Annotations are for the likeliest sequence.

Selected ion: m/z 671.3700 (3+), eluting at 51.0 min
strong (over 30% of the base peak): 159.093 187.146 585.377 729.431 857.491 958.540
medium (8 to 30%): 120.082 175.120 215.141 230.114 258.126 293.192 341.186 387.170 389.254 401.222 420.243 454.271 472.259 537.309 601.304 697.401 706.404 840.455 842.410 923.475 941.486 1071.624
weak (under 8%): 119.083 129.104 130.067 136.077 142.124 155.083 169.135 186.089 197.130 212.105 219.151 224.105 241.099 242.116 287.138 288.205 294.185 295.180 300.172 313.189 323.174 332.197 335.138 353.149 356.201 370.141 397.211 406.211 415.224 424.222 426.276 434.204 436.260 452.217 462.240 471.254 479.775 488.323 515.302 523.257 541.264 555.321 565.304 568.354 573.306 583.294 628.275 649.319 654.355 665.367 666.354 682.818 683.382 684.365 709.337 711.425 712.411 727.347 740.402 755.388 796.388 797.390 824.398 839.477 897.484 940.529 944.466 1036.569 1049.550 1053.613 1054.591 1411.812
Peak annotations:
m/z 155.08: internal-PG
m/z 159.09: imm. W
m/z 175.12: y1
m/z 186.09: internal-QG
m/z 187.15: a2
m/z 197.13: b2-H2O
m/z 212.11: internal-TQ-H2O
m/z 215.14: b2
m/z 224.11: internal-PGS-H2O
m/z 230.11: internal-TQ
m/z 242.12: internal-PGS
m/z 258.13: internal-WA
m/z 287.14: internal-TQG
m/z 288.21: y2
m/z 293.19: y5++
m/z 300.17: internal-LW
m/z 341.19: internal-PGSV
m/z 387.17: internal-WAE
m/z 389.25: y3
m/z 401.22: b3
m/z 420.24: y8-H2O++
m/z 454.27: internal-PGSVI
m/z 472.26: b4
m/z 479.78: y9++
m/z 488.32: y4
m/z 555.32: internal-PGSVIT
m/z 568.35: y5-NH3
m/z 573.31: a5
m/z 583.29: b5-H2O
m/z 585.38: y5
m/z 601.30: b5
m/z 665.37: precursor-H2O+++
m/z 697.40: y14-H2O++
m/z 706.40: y14++
m/z 711.43: y7-H2O
m/z 712.41: y7-NH3
m/z 729.43: y7
m/z 824.40: b8-H2O
m/z 839.48: y8-H2O
m/z 842.41: b8
m/z 857.49: y8
m/z 923.48: b9-H2O
m/z 940.53: y9-H2O
m/z 941.49: b9
m/z 958.54: y9
m/z 1053.61: y10-H2O
m/z 1054.59: y10-NH3
m/z 1071.62: y10
m/z 1411.81: y14
Best candidate: TLWAEPGSVITQGSPVTLR
How sure: very strong, 99%
Modified residues: none
Calculated mass: 2011.0738 Da
Measured neutral mass: 2011.088 Da
Order not shown by the fragments: T1-L2, P6-S8, G13-S14

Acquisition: Derived from Homo sapiens. Tandem mass spectra were obtained by HCD.